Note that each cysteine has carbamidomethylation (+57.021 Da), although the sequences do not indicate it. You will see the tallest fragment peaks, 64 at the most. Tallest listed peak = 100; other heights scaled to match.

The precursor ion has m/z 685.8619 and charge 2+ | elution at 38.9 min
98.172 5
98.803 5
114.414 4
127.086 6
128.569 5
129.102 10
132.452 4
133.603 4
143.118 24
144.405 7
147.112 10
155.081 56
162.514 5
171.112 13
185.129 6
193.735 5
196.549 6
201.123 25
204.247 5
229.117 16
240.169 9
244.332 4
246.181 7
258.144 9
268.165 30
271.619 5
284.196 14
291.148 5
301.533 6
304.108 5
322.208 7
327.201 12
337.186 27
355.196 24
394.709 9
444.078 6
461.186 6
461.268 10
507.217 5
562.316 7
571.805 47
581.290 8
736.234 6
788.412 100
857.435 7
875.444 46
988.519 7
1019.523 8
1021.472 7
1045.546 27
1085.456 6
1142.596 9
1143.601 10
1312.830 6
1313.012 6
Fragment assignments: 127.086 [int(PG-28)]; 129.102 [y1-18]; 143.118 [int(GL-28)]; 147.112 [y1]; 155.081 [int(PG)]; 171.112 [int(GL)]; 201.123 [a2]; 229.117 [b2]; 246.181 [y2]; 258.144 [int(GLS)]; 268.165 [int(PGL)]; 355.196 [int(PGLS)]; 394.709 [y7(2+)]; 461.268 [y4]; 562.316 [y5]; 571.805 [y11(2+)]; 581.290 [int(PGLSPE)]; 788.412 [y7]; 857.435 [y8-18]; 875.444 [y8]; 988.519 [y9]; 1045.546 [y10]; 1142.596 [y11]; 1143.601 [y11 isotope]
Likeliest peptide: VEPGLSPETSQVK - high
Modified residues: none
Mass error: +0.2 ppm
Explained intensity: 71%
Cleavages seen: 9 of 12
From protein: Filamin A (flna, A0A671TL85)
Protein's organism: Sparus aurata
Precursor neutral mass: 1369.709 Da
Stretches of unproven order: V1-E2, P7-E8, S10-Q11

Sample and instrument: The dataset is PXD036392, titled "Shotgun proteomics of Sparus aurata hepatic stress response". Sample source (organism): Sparus aurata. Proteins were cut into peptides with trypsin. Data were collected on Q Exactive.